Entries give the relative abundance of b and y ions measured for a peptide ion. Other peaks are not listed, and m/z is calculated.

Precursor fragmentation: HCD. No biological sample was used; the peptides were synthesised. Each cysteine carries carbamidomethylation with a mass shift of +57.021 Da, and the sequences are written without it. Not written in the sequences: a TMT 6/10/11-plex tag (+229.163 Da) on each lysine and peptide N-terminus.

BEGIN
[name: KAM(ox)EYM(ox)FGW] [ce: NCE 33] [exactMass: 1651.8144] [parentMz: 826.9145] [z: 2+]
205.097(53) y1
262.119(57) y2
409.187(18) y3
467.775(51) b4++
549.307(100) b5++
556.222(6) y4
587.428(29) b1
622.825(94) b6++
658.465(12) b2
696.359(29) b7++
724.870(29) b8++
805.501(4) b3
934.543(8) b4
1097.607(12) b5
1244.642(4) b6
END

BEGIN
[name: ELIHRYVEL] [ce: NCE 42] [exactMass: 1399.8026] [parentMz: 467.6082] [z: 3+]
132.102(29) y1
261.145(1) y2
359.213(100) b1
360.213(12) y3
361.724(10) b4++
439.774(95) b5++
472.297(99) b2
521.306(21) b6++
521.806(9) y8++
570.840(8) b7++
585.381(47) b3
635.361(4) b8++
679.377(7) y5
722.440(10) b4
816.436(10) y6
929.520(1) y7
END

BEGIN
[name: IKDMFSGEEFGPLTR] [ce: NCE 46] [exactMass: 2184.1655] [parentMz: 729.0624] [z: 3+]
175.119(50) y1
276.167(9) y2
343.254(33) b1
350.760(6) b2++
389.251(3) y3
408.273(100) b3++
473.793(16) b4++
486.303(11) y4
543.325(16) y5
547.328(12) b5++
590.844(9) b6++
619.354(17) b7++
683.876(29) b8++
690.393(23) y6
748.397(20) b9++
815.539(11) b3
819.436(12) y7
850.442(2) b11++
921.966(1) y14++
946.580(2) b4
948.479(2) y8
1005.500(9) y9
1092.532(8) y10
1239.600(4) y11
1366.744(2) b8
1370.641(13) y12
1485.668(2) y13
END

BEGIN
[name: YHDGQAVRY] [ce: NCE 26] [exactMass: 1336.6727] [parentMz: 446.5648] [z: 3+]
182.081(4) y1
265.650(64) b2++
318.677(1) y5++
323.163(93) b3++
338.182(11) y2
351.674(51) b4++
393.234(29) b1
404.701(2) y7++
415.703(51) b5++
437.251(36) y3
451.222(24) b6++
473.230(5) y8++
500.756(2) b7++
508.288(100) y4
530.292(45) b2
578.807(2) b8++
636.346(37) y5
645.319(14) b3
693.368(79) y6
702.341(19) b4
808.395(41) y7
830.399(2) b5
901.437(1) b6
945.454(1) y8
END

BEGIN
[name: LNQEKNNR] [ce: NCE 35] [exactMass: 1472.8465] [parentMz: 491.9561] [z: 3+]
175.119(100) y1
343.254(27) b1
380.735(36) y4++
457.297(27) b2
536.332(36) b5++
566.307(45) y7++
585.356(18) b3
593.353(27) b6++
650.375(91) b7++
714.398(18) b4
END

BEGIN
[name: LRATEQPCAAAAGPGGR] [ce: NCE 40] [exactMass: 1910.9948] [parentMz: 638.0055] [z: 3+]
175.119(32) y1
193.611(7) y4++
222.122(3) y5++
232.140(4) y2
250.181(13) b2++
285.700(1) b3++
289.162(5) y3
336.224(6) b4++
343.254(6) b1
386.215(25) y4
400.745(72) b5++
443.236(58) y5
464.774(83) b6++
492.738(7) y11++
513.301(29) b7++
514.273(71) y6
570.393(1) b3
585.310(89) y7
593.316(87) b8++
628.835(62) b9++
656.347(100) y8
664.353(61) b10++
671.440(4) b4
699.872(33) b11++
727.385(92) y9
735.390(11) b12++
763.901(12) b13++
800.483(54) b5
887.415(57) y10
928.541(54) b6
984.468(91) y11
1112.527(12) y12
1185.625(3) b8
1241.569(4) y13
1256.662(2) b9
1327.699(2) b10
1342.617(3) y14
1413.654(4) y15
1526.795(1) b13
END